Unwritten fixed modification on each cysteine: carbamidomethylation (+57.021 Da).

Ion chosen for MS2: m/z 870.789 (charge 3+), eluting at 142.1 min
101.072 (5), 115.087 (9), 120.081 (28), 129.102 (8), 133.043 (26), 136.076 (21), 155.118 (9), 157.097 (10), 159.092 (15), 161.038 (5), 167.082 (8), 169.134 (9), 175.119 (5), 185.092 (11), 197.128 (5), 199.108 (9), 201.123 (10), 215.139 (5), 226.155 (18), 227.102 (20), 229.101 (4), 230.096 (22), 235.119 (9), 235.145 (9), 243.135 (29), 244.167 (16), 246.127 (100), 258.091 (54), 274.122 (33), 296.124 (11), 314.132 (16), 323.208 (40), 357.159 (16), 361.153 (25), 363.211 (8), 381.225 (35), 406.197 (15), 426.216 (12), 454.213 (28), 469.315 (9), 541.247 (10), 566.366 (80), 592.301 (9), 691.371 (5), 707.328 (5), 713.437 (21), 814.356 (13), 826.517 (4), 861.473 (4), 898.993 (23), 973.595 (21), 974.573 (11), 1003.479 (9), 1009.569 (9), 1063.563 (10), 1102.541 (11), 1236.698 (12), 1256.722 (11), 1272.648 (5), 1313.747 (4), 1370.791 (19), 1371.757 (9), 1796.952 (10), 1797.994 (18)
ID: CISPCPVPESLGGPSVFIFPPKPK
Estimated confidence: firm, 99%
Formula: C121H188N28O32S2 | Bond coverage: 12 of 23 | Neutral mass: 2609.345 Da | Residues the ladder does not order: C1-I2, P4-V7, P8-L11, P14-V16, P21-K22, P23-K24
Peak annotations:
ion	m/z
Imm-F	120.081
y1-H2O	129.102
a1	133.043
SP-CO internal	157.097
SP-H2O internal	167.082
PV-CO internal	169.134
SP internal	185.092
PV internal	197.128
PE-CO internal	199.108
IS internal	201.123
y2-H2O	226.155
PE internal	227.102
PC-CO internal	230.096
y2	244.167
a2	246.127
PC internal	258.091
b2	274.122
PES-H2O internal	296.124
PES internal	314.132
PPK internal	323.208
CPV internal	357.159
b3	361.153
PCPV internal	454.213
y4	469.315
y5	566.366
y6	713.437
b7	814.356
y7	826.517
y17^2	898.993
y8	973.595
y11	1256.722
y12	1313.747
y13	1370.791

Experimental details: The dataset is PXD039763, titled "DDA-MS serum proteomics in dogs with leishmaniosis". Sample: Canis lupus familiaris. Recorded for this sample: material: serum; extract: SCX elution 100 mM NH4HCO3. The proteins underwent trypsin digestion. For these measurements the instrument was Q Exactive.